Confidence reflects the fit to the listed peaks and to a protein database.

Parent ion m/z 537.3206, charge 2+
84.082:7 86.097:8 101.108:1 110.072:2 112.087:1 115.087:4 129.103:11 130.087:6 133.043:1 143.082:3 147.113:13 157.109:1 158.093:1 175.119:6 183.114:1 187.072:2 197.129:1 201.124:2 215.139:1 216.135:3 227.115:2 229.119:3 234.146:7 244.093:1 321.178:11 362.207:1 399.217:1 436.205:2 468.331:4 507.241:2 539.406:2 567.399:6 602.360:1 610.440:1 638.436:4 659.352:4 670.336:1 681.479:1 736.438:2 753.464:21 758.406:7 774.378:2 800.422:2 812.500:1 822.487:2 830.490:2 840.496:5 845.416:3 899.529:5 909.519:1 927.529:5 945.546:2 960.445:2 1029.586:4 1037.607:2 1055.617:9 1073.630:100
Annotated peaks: 147.113 -> y1 | 234.146 -> y2 | 321.178 -> y3 | 436.205 -> y4 | 507.241 -> y5 | 468.331 -> b4 | 567.399 -> b5 | 638.436 -> b6 | 753.464 -> b7 | 840.496 -> b8 | 927.529 -> b9 | 129.103 -> y1-H2O | 130.087 -> y1-NH3 | 216.135 -> y2-H2O | 899.529 -> y9-H2O | 736.438 -> b7-NH3 | 822.487 -> b8-H2O | 909.519 -> b9-H2O | 539.406 -> a5 | 610.440 -> a6 | 812.500 -> a8 | 1073.630 -> precursor | 84.082 -> immonium K-NH3 | 86.097 -> immonium L/I | 101.108 -> immonium K | 112.087 -> immonium R-NH3
Proposed peptide: RVVLVADSSK
Conf.: 99%
Alternatives: none
Modifications: none; Mass error: +2.4 ppm; Cleavages seen: 6 of 9; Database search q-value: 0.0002; Protein: Lactose phosphotransferase system repressor (srlR2, A0ABY3Z6T2); Order not shown by the fragments: R1-L4

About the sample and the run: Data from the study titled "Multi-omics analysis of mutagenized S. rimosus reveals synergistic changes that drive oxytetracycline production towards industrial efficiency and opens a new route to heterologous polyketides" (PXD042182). This sample is of Streptomyces rimosus subsp. rimosus origin. Sample conditions: material: cells. Protease used: trypsin. Recorded on Q Exactive HF. Multiply charged fragments may be listed at their singly charged m/z, since the data were charge-deconvoluted.